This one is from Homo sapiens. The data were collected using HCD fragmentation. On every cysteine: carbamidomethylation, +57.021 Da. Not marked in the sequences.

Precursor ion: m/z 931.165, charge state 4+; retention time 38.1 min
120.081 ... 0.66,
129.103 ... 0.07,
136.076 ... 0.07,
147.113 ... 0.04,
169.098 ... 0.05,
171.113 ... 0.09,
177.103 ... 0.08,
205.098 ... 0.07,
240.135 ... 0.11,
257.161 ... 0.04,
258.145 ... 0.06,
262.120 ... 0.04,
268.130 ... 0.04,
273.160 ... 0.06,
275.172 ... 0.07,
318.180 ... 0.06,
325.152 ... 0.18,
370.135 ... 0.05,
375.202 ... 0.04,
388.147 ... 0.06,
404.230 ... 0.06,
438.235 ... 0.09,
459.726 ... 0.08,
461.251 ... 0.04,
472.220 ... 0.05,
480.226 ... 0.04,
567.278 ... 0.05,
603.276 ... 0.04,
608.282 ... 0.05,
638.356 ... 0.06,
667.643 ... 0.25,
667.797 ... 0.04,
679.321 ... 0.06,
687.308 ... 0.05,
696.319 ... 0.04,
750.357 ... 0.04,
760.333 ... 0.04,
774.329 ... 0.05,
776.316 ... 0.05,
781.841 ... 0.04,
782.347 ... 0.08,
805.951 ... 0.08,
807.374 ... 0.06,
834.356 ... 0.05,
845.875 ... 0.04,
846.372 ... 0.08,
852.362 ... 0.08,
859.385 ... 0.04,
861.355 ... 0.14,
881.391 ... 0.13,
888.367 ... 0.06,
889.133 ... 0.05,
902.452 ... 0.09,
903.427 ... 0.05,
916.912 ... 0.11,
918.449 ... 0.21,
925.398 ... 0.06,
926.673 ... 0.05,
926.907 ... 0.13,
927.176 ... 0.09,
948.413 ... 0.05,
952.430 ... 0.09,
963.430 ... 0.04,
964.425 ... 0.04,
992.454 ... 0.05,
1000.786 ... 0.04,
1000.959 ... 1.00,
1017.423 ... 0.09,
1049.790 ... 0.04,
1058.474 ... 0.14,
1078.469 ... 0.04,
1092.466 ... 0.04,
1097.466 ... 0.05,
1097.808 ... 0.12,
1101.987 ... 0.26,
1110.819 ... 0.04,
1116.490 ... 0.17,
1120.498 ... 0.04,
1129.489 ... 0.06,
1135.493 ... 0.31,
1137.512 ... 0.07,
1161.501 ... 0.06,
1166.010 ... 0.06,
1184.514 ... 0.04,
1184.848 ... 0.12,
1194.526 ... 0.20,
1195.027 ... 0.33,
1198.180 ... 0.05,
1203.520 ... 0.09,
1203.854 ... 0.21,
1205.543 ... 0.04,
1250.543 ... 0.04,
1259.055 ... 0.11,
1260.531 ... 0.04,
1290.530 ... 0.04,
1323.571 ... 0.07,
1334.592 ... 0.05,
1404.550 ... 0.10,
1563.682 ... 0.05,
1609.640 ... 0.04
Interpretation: LGFGGGSEENKEEGGASDPAAAQGMTREEYEEYQK (99%)
PTMs: none
Theoretical neutral mass: 3720.6122 Da
Share of listed intensity explained: 73%
Cleavages seen: 27 of 34
Protein match: Complexin-4 (CPLX4, Q7Z7G2)
Location: 16-50
Taxon: Homo sapiens
Stretches of unproven order: S7-E9, G24-E29
Annotation:
ion	m/z
imm F	120.08
y1-H2O	129.10
imm Y	136.08
y1	147.11
PA internal	169.10
b2	171.11
GF-CO internal	177.10
GF internal	205.10
PAA internal	240.14
y2-H2O	257.16
y2-NH3	258.15
GFG internal	262.12
y2	275.17
b3	318.18
b4	375.20
y3	438.24
y4	567.28
b12++	603.28
y17+++	667.64
b13++	667.80
b8-H2O	687.31
y5	696.32
b16++	760.33
y12++	781.84
y12++ isotope	782.35
b9	834.36
y13++	845.88
y13++ isotope	846.37
b18-H2O++	852.36
y6	859.39
b18++	861.36
y14++	881.39
y15++	916.91
prec-H2O++++	926.67
prec-NH3++++	926.91
b10	948.41
y16++	952.43
y26+++	963.43
y17-NH3++	992.45
y17++	1000.96
y18++	1058.47
y29+++	1078.47
y30+++	1097.47
y30+++ isotope	1097.81
y19++	1101.99
y31+++	1116.49
y32+++	1135.49
y20++	1137.51
y21++	1166.01
y33+++	1184.51
y33+++ isotope	1184.85
y22++	1194.53
y22++ isotope	1195.03
y34+++	1203.52
y34+++ isotope	1203.85
b12	1205.54
y23-NH3++	1250.54
y23++	1259.06
y24++	1323.57
b13	1334.59